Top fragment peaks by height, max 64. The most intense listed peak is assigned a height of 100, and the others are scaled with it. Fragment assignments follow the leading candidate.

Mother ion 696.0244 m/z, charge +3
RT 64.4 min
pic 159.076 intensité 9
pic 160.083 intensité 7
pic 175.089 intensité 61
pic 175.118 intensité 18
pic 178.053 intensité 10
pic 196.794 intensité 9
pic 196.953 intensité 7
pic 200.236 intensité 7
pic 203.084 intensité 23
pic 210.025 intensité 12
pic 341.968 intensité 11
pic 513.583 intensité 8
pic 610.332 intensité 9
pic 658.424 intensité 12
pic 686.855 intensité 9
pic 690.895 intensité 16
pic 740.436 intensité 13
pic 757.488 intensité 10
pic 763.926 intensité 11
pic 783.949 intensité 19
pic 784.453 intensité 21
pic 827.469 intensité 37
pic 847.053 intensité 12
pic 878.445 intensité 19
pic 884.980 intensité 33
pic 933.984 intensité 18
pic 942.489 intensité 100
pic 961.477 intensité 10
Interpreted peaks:
175.09: a2
203.08: b2
658.42: y5
690.90: y11++
740.44: y12++
757.49: y6
783.95: y13++
784.45: y13++ M+1
827.47: y14++
884.98: y15++
933.98: y16-NH3++
942.49: y16++
961.48: b17-H2O++
Hits:
1) AMDDSSVTEHQKVELLRK (0.90)
Theoretical neutral mass: 2085.0525 Da
Error: -0.5 ppm
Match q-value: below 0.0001
From protein: Carnitine O-acetyltransferase (CRAT, P43155)
Protein positions: 481-498
Species: Homo sapiens
Neutral mass: 2085.051 Da

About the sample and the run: Species listed for the study: Homo sapiens and Mus musculus. Digestion was done with trypsin. The instrument in this experiment was Q Exactive.